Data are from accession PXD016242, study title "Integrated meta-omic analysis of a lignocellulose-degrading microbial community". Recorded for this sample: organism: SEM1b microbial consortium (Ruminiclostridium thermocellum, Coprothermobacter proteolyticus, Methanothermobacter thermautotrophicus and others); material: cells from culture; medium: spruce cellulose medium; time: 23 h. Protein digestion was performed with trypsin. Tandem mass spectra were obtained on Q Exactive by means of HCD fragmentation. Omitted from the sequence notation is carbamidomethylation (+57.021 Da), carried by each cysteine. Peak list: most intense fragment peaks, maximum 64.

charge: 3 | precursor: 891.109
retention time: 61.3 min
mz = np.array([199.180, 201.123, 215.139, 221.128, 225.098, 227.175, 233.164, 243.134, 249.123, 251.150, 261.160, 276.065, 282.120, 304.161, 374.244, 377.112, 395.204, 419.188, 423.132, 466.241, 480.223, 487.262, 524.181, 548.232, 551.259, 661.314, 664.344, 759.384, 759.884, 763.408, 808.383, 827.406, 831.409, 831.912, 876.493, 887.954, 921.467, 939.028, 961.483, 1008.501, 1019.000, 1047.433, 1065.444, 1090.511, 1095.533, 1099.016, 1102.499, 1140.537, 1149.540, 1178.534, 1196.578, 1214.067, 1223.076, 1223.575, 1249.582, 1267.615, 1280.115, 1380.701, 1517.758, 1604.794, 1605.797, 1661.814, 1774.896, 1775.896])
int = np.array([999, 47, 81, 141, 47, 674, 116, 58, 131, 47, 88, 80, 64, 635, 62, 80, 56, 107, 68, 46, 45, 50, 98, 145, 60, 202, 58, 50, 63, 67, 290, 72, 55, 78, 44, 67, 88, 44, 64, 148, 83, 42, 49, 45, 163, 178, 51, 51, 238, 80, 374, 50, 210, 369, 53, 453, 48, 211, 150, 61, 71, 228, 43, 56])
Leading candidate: LLFTCDFLGSHLATSSLFIEDER
Posterior probability: 0.99
Chemical formula: C120H183N29O38S
Calculated monoisotopic mass: 2670.3000 Da
Explained intensity: 91%
Cleavages seen: 20 of 22
From protein: Nitric oxide reductase (Type A flavoprotein FprA) (FMNprotein fprA) (Flavoprotein A) (COPRO5265_0164, B5Y6Y8)
Protein positions: 158-180
Observed mass: 2670.305 Da
Residues the ladder does not order: E22-R23
Fragment assignments: y2 304.161, y3 419.188, y4 548.232, y5 661.314, y6 808.383, y7 921.467, y8 1008.501, y9 1095.533, y10 1196.578, y11 1267.615, y12 1380.701, y13 1517.758, y13++ 759.384, y14 1604.794, y15 1661.814, y15++ 831.409, y16 1774.896, y16++ 887.954, y17++ 961.483, y18++ 1019.000, y19++ 1099.016, y20++ 1149.540, y21++ 1223.076, b2 227.175, b3 374.244, y19-NH3++ 1090.511, y20-H2O++ 1140.537, y21-H2O++ 1214.067, a2 199.180, internal SL 201.123, internal IE-CO 215.139, internal FT-CO 221.128, internal SH 225.098, internal LF-CO 233.164, internal IE 243.134, internal FT 249.123, internal HL 251.150, internal LF 261.160, internal CD 276.065, internal GSH 282.120, internal TCD 377.112, internal LGSH 395.204, internal CDF 423.132, internal FTCD 524.181, y13++ M+1 759.884, y15++ M+1 831.912, y21++ M+1 1223.575, y14 M+1 1605.797, y16 M+1 1775.896